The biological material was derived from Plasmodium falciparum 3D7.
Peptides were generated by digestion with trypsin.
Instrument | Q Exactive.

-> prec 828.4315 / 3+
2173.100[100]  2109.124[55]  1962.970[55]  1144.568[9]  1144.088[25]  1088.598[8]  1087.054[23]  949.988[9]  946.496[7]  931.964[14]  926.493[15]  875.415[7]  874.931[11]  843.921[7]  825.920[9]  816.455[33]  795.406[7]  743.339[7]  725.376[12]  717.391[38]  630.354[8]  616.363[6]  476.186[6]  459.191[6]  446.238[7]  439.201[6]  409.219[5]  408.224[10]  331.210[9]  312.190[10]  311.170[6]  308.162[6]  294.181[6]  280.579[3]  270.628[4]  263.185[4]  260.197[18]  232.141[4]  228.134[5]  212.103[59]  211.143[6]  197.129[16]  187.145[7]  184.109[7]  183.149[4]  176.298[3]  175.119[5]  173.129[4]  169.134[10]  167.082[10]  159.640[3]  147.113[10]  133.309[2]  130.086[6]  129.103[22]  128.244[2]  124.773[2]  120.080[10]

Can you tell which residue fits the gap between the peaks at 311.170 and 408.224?
The interval measures 97.054 and matches proline (P), residue mass 97.053.

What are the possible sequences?
VPNPLTISTTEM(ox)EKFYENILK
ID confidence: 99%

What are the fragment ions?
147.113 y1, 260.197 y2, 187.145 y3++, 616.363 y5, 926.493 y7, 874.931 y14++, 1962.970 y16, 2173.100 y18, 1087.054 y18++, 1144.088 y19++, 795.406 y20+++, 197.129 b2, 311.170 b3, 408.224 b4, 129.103 y1-H2O, 130.086 y1-NH3, 843.921 b15-H2O++, 169.134 a2, 183.149 int(PL-CO), 184.109 int(PN-CO), 211.143 int(PL), 212.103 int(PN), 228.134 int(NI), 294.181 int(PLT-H2O), 312.190 int(PLT), 120.080 imm F